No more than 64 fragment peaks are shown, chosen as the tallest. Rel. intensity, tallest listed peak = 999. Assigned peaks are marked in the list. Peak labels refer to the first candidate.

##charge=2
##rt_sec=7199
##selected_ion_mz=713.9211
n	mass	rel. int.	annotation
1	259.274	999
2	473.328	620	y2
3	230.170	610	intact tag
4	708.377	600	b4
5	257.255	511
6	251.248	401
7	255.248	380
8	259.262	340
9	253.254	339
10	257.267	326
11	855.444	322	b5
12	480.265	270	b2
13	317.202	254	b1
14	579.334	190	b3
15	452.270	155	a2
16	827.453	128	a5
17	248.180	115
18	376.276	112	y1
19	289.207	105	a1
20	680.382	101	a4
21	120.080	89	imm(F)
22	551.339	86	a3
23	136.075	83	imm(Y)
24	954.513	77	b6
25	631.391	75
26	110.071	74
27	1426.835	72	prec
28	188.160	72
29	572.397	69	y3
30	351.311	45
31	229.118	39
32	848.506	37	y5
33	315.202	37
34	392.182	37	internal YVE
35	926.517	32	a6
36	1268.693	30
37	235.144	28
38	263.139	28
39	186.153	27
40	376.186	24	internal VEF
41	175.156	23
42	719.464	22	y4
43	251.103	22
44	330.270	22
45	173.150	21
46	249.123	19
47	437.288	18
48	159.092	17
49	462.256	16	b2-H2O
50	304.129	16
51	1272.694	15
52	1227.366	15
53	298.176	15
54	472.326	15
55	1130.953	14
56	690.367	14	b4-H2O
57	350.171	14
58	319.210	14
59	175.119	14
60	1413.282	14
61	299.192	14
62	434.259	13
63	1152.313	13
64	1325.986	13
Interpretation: [TMT6plex]-SYVEFVPK[TMT6plex] (99%)
PTMs: a TMT 6/10/11-plex tag on the N-terminus and a TMT 6/10/11-plex tag on K8 | Molecular formula: C63[13C]8H109N11[15N]2O17 | Calculated mass: 1425.8273 Da | Share of listed intensity explained: 50% | Bonds covered: 7 of 7 | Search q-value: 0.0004 | Protein: Peptidase M12A domain-containing protein (MGAL_10B069747, A0A8B6DRB2) | Residues whose order the peaks leave open: none

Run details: Sample source (organism): Mytilus galloprovincialis. Sample conditions: material: oocytes; multiplexed conditions: seawater control, DMSO 1.5 M, ethylene glycol 1.5 M, each cryoprotectant with flash freezing or monitored slow freezing; fraction: 8. Digested with trypsin. Instrument = LTQ Orbitrap Elite.